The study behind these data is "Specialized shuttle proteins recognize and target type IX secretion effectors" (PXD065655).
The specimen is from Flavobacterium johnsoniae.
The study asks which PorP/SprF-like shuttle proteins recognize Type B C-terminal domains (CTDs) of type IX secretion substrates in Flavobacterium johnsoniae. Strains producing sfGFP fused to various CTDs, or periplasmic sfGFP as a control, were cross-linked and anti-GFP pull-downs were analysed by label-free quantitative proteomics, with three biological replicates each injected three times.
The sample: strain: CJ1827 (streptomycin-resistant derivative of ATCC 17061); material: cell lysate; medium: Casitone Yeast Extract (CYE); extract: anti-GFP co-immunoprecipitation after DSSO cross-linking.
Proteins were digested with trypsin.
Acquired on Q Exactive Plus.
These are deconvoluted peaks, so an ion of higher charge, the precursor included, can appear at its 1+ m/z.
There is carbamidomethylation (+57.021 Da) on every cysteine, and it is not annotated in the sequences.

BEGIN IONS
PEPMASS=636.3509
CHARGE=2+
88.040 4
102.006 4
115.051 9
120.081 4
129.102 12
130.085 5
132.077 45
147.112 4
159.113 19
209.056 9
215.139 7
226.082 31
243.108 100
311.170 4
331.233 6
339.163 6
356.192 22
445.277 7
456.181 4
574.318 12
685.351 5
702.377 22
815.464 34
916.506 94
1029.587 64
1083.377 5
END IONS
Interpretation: NQITLQENALK (confident, 99%)
Modifications: none
Elemental formula: C54H94N16O19
Bond coverage: 8 of 10
Source protein: Outer membrane protein TolC (SAMN05444388_101684, A0A1M5H402)
Species: Flavobacterium johnsoniae
Neutral mass: 1270.687 Da
Annotated peaks: 243.108 [b_2], 916.506 [y_8], 1029.587 [y_9], 815.464 [y_7], 226.082 [b_2-NH3], 702.377 [y_6], 356.192 [b_3], 129.102 [y_1-H2O], 574.318 [y_5], 445.277 [y_4], 215.139 [internal IT], 339.163 [b_3-NH3], 331.233 [y_3], 685.351 [y_6-NH3], 130.085 [y_1-NH3], 147.112 [y_1]